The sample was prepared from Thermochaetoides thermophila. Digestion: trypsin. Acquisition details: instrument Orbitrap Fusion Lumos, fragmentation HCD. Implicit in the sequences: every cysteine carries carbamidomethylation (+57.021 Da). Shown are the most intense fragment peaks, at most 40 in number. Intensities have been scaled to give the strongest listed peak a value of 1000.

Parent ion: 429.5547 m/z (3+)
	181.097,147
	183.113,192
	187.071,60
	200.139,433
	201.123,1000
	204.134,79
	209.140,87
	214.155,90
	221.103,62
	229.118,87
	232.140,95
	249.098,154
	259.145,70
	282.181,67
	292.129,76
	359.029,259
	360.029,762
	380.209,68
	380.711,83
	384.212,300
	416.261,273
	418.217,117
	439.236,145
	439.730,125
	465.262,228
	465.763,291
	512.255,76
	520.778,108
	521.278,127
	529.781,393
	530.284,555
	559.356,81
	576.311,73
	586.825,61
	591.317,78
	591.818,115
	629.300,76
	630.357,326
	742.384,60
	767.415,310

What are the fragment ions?
- 232.140: y2
- 416.261: y4
- 630.357: y6
- 767.415: y7
- 384.212: y7++
- 229.118: b2
- 439.236: y8-H2O++
- 439.730: y8-NH3++
- 201.123: a2
- 187.071: DA internal
- 292.129: YQ internal

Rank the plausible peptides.
DLYQHVDALGR 0.99

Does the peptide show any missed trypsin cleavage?
Missed sites: 0.

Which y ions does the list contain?
y2, y4, y6 and y7.